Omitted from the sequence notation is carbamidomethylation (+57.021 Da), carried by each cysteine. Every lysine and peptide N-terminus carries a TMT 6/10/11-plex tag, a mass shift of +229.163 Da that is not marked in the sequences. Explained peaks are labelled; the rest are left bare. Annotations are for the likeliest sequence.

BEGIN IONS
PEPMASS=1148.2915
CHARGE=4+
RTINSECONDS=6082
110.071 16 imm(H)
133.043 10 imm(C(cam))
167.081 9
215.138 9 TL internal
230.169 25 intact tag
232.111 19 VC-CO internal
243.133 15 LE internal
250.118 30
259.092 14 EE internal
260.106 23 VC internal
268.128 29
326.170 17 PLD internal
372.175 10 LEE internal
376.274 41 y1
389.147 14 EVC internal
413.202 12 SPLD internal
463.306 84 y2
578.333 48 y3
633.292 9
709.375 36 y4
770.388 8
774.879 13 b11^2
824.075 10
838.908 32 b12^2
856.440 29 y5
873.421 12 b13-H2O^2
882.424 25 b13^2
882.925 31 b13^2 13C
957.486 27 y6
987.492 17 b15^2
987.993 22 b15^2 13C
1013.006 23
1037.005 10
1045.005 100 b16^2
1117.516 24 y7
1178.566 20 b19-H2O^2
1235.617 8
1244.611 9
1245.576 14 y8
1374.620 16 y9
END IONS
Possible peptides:
#1 QETYM[+15.9949]EALSHLQSPLDPSTLLEEVCVEQCTFMDSK | very likely
Mods: oxidation on M5; Calculated monoisotopic mass: 4589.1728 Da; Precursor mass error: -7.8 ppm; Intensity explained: 84%; Backbone bonds with an ion: 14 of 34; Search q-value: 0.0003; Observed mass: 4589.137 Da

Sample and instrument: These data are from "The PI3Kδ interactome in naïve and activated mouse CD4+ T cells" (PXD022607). In terms of species, the sample is from Mus musculus. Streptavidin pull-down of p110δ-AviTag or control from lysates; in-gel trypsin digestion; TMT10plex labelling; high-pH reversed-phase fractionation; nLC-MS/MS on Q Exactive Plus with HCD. The protease used was trypsin. Spectra were recorded on Q Exactive Plus using HCD fragmentation.